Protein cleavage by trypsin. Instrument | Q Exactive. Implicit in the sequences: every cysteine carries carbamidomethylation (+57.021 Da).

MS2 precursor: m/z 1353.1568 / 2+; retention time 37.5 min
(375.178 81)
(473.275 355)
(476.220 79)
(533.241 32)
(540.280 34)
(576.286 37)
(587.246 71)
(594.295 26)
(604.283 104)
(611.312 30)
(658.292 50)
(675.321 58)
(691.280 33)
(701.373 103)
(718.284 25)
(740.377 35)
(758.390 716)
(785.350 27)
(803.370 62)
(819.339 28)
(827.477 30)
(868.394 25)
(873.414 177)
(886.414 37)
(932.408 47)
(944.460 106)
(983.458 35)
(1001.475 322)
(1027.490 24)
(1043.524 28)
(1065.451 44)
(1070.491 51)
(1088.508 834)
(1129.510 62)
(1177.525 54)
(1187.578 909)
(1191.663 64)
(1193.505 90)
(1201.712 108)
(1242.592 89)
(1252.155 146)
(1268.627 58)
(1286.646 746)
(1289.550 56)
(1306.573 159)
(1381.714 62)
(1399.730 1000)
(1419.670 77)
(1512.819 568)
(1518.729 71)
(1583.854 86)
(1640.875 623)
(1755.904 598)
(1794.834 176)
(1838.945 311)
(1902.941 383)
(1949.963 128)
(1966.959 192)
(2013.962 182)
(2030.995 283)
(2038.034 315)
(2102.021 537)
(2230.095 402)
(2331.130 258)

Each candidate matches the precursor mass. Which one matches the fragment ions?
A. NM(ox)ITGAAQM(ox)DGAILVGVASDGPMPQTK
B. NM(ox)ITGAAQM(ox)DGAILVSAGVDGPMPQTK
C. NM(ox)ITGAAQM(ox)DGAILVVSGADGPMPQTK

C, peptide NM(ox)ITGAAQM(ox)DGAILVVSGADGPMPQTK. Count of matched b and y ions: 26 for A, 26 for B and 28 for C.

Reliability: 99%
Assignments: 473.275 y4, 701.373 y6, 758.390 y7, 873.414 y8, 944.460 y9, 1001.475 y10, 1088.508 y11, 1187.578 y12, 1286.646 y13, 1399.730 y14, 1512.819 y15, 1583.854 y16, 1640.875 y17, 1755.904 y18, 1902.941 y19, 2030.995 y20, 2230.095 y23, 2331.130 y24, 476.220 b4, 533.241 b5, 604.283 b6, 675.321 b7, 803.370 b8, 1193.505 b12, 1306.573 b13, 1419.670 b14, 1518.729 b15, 2102.021 b22, 740.377 y7-18, 983.458 y10-18, 1070.491 y11-18, 1268.627 y13-18, 1381.714 y14-18, 1838.945 y19-64, 2013.962 y20-17, 2038.034 y21-64, 540.280 b6-64, 587.246 b6-17, 658.292 b7-17, 886.414 b9-64, 932.408 b9-18, 1242.592 b13-64, 1289.550 b13-17, 576.286 a6